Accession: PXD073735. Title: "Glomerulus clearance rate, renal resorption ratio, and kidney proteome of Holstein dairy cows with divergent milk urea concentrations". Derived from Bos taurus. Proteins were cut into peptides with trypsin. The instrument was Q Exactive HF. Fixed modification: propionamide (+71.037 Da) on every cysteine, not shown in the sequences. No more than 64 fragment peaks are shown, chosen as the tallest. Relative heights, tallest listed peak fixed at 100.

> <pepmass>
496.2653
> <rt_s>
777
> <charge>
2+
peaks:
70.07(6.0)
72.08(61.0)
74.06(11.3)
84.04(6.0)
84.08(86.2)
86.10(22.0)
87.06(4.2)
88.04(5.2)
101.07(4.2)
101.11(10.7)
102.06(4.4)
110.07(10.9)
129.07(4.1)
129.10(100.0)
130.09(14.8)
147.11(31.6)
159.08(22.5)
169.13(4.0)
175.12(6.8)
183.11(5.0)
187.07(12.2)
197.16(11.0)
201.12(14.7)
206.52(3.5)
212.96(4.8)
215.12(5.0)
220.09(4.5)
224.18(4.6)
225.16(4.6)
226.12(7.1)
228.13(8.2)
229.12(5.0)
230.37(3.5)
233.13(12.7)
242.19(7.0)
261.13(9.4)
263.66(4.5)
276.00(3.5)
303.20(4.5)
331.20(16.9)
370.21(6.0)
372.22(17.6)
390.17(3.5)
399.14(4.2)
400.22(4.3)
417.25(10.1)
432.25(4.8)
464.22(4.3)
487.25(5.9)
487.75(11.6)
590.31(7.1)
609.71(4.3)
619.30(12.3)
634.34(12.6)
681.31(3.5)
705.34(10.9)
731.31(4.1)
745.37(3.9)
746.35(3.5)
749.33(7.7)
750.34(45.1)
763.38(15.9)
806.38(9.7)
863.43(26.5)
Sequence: KLMSDNGVK
Assignment confidence: 99%
Chemical formula: C41H74N12O14S; Intensity explained: 58%; Bond coverage: 7 of 8
Matched peaks:
  72.08 immonium V
  84.08 immonium K-NH3
  86.10 immonium L/I
  87.06 immonium N
  88.04 immonium D
  101.11 a1
  129.10 y1-H2O
  130.09 y1-NH3
  147.11 y1
  224.18 b2-H2O
  225.16 b2-NH3
  242.19 b2
  303.20 y3
  400.22 y4-NH3
  417.25 y4
  487.75 parent-NH3(2+)
  619.30 y6
  746.35 b7
  750.34 y7
  863.43 y8